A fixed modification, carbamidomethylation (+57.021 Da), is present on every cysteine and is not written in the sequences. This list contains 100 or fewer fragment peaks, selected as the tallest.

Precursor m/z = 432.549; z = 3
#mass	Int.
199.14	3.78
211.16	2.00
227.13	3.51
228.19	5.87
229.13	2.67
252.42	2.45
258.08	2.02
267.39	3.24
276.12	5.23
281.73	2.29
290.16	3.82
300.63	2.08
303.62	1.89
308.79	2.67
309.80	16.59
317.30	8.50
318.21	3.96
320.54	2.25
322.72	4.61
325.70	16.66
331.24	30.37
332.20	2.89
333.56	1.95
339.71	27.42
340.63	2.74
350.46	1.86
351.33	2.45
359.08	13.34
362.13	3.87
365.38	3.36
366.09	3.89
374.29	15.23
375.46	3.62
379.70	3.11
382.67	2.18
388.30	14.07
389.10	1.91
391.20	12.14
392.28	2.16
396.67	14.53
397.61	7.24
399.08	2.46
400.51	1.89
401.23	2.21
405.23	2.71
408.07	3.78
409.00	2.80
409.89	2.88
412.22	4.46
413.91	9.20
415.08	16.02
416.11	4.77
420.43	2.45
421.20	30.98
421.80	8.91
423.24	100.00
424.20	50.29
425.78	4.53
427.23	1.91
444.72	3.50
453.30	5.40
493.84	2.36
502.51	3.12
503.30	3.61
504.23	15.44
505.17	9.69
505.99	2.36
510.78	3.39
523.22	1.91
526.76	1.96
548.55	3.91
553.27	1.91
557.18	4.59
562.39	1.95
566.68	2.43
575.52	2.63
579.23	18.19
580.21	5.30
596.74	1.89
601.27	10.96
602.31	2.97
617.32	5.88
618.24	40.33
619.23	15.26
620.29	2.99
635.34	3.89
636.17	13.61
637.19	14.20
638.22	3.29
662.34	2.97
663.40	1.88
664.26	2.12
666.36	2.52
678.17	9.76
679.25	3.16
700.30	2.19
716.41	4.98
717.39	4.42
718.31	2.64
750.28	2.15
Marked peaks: 276.12 [y2]; 309.80 [y5++]; 339.71 [b7++]; 359.08 [y6++]; 391.20 [y3]; 392.28 [y3 isotope]; 396.67 [b8++]; 408.07 [b4]; 504.23 [y4]; 579.23 [b6]; 580.21 [b6 isotope]; 601.27 [y5-NH3]; 602.31 [y5-NH3 isotope]; 618.24 [y5]; 619.23 [y5 isotope]; 678.17 [b7]; 679.25 [b7 isotope]
Best candidate: NHGVGNVNIDEK
Confidence: confident
PTMs: none
Chemical formula: C53H86N18O20
Intensity explained: 28%
Backbone bonds with an ion: 6 of 11
Source protein: Mevalonate kinase (KP509_05G009600, A0A8T2US74)
Observed mass: 1294.625 Da

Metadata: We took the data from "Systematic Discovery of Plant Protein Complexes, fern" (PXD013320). The material is from Ceratopteris richardii. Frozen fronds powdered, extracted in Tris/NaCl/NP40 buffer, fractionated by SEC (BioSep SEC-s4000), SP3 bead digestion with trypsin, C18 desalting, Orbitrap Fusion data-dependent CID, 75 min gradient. Sample conditions: run type: fraction series; material: frond extract; extract: native extract, size exclusion chromatography. The digest was prepared with trypsin. Instrument = Orbitrap Fusion. MS2 resolution: low (0.5 m/z tolerance).